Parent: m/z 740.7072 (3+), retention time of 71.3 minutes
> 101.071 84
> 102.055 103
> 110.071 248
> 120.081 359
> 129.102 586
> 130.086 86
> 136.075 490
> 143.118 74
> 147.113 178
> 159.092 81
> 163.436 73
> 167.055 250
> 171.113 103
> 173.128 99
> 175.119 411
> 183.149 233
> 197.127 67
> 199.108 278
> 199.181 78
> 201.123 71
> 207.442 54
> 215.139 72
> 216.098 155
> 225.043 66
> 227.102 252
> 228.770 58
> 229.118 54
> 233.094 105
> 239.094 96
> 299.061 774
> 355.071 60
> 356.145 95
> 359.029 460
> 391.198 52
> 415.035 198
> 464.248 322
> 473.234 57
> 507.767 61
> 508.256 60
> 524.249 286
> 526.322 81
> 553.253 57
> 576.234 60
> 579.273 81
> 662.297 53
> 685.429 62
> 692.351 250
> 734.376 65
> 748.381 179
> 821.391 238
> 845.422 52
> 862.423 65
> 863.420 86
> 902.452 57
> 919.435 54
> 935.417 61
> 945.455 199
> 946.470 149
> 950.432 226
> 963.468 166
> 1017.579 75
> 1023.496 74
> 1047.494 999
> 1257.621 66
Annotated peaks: y1 +R (175.119); y4 +TST (464.248); y5 +D (579.273); y6 +I (692.351); y7 +E (821.391); y8 +E (950.432); y9 +P (1047.494); y9²⁺ (524.249); y11 +PL (1257.621); b6 (748.381); b7 +N (862.423); b8 +T (963.468); b18²⁺ (1023.496); b8-H2O (945.455); b8-H2O²⁺ (473.234); int PEE (356.145); int YLN (391.198); imm E (102.055); imm Y (136.075)
Top hit: KLDDYLNTPLPEEIDTSTR - 0.99
Modifications: none
Molecular formula: C96H154N24O36
Explained intensity: 41%
Bond coverage: 10 of 18
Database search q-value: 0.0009

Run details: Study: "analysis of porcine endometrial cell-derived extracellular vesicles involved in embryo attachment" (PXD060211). Biological source: Sus scrofa domesticus. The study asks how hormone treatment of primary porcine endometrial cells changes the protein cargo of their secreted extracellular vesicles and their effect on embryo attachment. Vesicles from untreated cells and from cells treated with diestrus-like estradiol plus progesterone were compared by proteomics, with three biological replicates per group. The sample: strain: primary endometrial cells; material: extracellular vesicles from cell culture medium; medium: DMEM without fetal bovine serum. The proteins underwent trypsin digestion. The experiment used Q Exactive as its mass spectrometer.